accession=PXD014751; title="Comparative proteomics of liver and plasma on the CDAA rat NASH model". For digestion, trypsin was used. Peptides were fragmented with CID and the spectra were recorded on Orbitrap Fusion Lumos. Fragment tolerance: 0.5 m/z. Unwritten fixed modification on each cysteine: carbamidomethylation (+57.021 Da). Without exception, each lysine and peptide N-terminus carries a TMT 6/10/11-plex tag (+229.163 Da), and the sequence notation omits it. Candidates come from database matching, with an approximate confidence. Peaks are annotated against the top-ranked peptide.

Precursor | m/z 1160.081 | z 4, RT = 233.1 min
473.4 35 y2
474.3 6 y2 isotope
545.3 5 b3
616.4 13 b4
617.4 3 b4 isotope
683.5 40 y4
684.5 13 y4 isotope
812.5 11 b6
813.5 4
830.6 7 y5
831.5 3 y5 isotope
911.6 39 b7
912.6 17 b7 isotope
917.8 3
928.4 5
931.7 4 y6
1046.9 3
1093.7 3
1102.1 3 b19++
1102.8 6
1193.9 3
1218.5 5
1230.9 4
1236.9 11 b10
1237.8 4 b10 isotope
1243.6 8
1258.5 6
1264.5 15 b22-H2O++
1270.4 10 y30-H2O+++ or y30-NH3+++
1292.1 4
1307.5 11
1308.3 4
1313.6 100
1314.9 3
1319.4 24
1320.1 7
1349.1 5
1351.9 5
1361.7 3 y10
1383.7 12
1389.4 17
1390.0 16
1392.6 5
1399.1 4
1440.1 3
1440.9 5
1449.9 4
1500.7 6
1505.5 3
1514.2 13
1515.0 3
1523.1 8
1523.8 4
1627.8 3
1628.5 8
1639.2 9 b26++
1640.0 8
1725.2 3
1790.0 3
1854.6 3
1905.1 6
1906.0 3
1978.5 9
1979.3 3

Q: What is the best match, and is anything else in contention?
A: DTVAPVVPDLSSDIDTSNFDDLEEDKGDEETFPIPK
Certainty: firm, 99%